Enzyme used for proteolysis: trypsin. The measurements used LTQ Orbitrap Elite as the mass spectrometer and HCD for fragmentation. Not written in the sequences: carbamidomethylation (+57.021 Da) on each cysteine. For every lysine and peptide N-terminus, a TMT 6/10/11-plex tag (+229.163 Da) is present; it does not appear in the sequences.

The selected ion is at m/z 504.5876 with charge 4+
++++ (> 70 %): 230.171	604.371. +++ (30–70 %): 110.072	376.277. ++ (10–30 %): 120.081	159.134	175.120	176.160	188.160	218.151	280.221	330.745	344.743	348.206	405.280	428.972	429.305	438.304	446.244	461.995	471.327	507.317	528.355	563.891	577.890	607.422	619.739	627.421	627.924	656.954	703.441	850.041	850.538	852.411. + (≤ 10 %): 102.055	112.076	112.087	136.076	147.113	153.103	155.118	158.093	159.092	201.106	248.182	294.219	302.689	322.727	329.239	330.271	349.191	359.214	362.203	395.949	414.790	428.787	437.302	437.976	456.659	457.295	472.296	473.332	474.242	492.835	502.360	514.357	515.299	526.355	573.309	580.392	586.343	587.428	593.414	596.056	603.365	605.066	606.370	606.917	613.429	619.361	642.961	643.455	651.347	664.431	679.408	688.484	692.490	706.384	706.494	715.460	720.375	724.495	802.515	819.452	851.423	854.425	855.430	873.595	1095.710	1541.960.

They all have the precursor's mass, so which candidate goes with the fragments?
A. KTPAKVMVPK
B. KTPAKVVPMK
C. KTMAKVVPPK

Which one? B, KTPAKVVPMK. Ion types: b and y; matched: 15 for A, 19 for B and 7 for C.

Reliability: 99%
Ion assignments:
  230.171 intact tag
  604.371 y3
  376.277 y1
  438.304 b6^3
  507.317 y2
  471.327 b7^3
  703.441 y4
  607.422 b5^2
  656.954 b6^2
  405.280 b5^3
  344.743 b2^2
  664.431 y8^2
  706.494 b7^2
  294.219 b1^2
  302.689 y3^2
  587.428 b1
  428.787 b4^2
  580.392 y6^2
  724.495 internal PAKVV
  802.515 y5
  526.355 internal PAK
  688.484 b2